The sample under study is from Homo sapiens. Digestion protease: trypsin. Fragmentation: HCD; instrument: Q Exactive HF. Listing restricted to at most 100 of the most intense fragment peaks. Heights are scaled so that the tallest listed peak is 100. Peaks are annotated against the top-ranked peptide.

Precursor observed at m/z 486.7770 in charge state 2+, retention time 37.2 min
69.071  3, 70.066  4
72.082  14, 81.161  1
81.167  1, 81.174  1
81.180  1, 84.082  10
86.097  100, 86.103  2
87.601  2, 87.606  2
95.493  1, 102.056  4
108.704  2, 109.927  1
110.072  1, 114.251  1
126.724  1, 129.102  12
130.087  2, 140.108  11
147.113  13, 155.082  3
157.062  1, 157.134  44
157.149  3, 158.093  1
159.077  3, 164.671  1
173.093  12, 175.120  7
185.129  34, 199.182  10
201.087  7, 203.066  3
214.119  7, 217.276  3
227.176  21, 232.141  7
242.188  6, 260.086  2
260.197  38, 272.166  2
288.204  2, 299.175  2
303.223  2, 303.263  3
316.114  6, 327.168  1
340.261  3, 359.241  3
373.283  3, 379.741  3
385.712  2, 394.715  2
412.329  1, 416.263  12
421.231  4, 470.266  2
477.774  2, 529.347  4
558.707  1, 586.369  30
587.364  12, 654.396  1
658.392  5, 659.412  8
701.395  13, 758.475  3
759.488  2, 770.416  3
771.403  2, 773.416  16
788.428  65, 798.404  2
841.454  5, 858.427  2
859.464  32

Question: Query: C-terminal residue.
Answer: Residue: arginine (R).

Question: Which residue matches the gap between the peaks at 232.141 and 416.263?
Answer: Delta = 184.122; match: lysine (K) with propionylation (residue mass 184.121).

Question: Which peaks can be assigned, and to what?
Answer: 175.120 -> y(1) +R, 232.141 -> y(2) +G, 416.263 -> y(3) +K[+56.0262], 529.347 -> y(4) +L, 586.369 -> y(5) +G, 701.395 -> y(6) +D, 788.428 -> y(7) +S, 394.715 -> y(7) 2+, 859.464 -> y(8) +A, 185.129 -> b(2) +IA, 158.093 -> y(1)-NH3, 770.416 -> y(7)-H2O, 771.403 -> y(7)-NH3, 385.712 -> y(7)-H2O 2+, 841.454 -> y(8)-H2O, 421.231 -> y(8)-H2O 2+, 157.134 -> a(2), 477.774 -> prec-H2O 2+, 159.077 -> int. AS, 203.066 -> int. SD, 260.086 -> int. SDG, 86.097 -> imm(L/I)

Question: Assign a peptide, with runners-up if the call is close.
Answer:
- IASDGLK[+56.0262]GR (90%)

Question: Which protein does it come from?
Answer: Small ribosomal subunit protein eS1 (RPS3A, P61247), residues 57 to 65.

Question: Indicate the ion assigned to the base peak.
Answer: The peak at m/z 86.097 belongs to imm(L/I), i.e. the immonium ion of leucine or isoleucine.